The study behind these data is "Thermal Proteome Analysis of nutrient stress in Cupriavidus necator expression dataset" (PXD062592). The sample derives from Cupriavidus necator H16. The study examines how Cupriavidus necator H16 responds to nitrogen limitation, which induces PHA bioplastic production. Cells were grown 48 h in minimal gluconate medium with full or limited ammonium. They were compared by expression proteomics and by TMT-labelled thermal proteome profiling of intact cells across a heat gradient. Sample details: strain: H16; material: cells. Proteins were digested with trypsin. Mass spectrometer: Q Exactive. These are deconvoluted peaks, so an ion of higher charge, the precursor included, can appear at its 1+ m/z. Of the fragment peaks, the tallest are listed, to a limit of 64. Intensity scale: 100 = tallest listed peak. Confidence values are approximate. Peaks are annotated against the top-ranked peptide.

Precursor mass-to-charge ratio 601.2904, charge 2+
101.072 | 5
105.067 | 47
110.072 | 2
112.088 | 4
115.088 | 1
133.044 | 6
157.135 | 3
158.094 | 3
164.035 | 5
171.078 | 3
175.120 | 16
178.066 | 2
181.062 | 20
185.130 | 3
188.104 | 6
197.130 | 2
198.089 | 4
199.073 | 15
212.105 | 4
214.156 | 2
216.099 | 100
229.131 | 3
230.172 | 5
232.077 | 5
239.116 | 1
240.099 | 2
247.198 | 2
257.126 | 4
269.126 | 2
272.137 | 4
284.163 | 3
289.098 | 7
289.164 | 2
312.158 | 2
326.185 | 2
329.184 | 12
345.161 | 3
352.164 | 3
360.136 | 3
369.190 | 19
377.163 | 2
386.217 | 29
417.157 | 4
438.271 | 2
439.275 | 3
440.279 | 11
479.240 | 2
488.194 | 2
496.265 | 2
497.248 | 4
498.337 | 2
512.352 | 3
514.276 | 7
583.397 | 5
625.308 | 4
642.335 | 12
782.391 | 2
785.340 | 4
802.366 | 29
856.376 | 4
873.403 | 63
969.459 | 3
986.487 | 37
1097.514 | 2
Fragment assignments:
y1: 175.12
y2: 289.16
y3: 386.22
y4: 514.28
y5: 642.34
y6: 802.37
y7: 873.40
y8: 986.49
b2: 216.10
b3: 329.18
y1-NH3: 158.09
y2-NH3: 272.14
y3-NH3: 369.19
y4-H2O: 496.27
y4-NH3: 497.25
y5-NH3: 625.31
y6-NH3: 785.34
y7-NH3: 856.38
y8-NH3: 969.46
y9-NH3: 1097.51
b2-H2O: 198.09
b2-NH3: 199.07
b3-NH3: 312.16
a2: 188.10
int IA-CO: 157.14
int IA: 185.13
int PN: 212.11
int QQ-CO: 229.13
int AC(+57.02): 232.08
int QQ: 257.13
int C(+57.02)Q: 289.10
int IAC(+57.02): 345.16
int AC(+57.02)Q: 360.14
int C(+57.02)QQ: 417.16
int AC(+57.02)QQ: 488.19
imm(Q): 101.07
imm(R-NH3): 112.09
imm(C(cam)): 133.04
First choice: SQIAC(+57.02)QQPNR
P(correct): 99%
Also possible: none found
PTMs: carbamidomethylation on C5
Chemical formula: C47H80N18O17S
Precursor mass error: -0.6 ppm
Bond coverage: 8 of 9
Neutral mass: 1200.566 Da
Residues whose order the peaks leave open: S1-Q2